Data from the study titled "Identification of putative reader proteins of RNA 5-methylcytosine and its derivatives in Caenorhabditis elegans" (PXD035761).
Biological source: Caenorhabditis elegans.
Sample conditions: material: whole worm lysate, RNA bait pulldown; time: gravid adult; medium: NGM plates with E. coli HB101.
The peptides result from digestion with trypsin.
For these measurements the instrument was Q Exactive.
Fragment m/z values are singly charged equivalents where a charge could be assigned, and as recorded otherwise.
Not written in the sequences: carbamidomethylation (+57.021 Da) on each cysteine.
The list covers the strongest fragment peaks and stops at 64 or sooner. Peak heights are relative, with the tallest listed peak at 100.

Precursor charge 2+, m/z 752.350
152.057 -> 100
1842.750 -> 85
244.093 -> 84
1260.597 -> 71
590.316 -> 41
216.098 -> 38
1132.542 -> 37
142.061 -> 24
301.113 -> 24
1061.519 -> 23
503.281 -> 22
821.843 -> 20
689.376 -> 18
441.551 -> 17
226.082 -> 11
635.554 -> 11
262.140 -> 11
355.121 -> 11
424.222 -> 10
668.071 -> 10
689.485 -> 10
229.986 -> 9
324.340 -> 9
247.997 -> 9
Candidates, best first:
1. NEGAANEEVSLQDK [99%]
Calculated monoisotopic mass: 1502.6849 Da | Backbone bonds with an ion: 8 of 13 | Protein: DNA replication licensing factor MCM7 (mcm-7, O16297) | Neutral mass: 1502.685 Da | Order not fixed by the main ion series: N1-E2, N6-E8, L11-Q12, D13-K14
Annotation: a2+ 216.098, b2-H2O+ 226.082, b2+ 244.093, y2+ 262.140, b3+ 301.113, b4-NH3+ 355.121, y4+ 503.281, y5+ 590.316, y6+ 689.376, y9+ 1061.519, y10+ 1132.542, y12+ 1260.597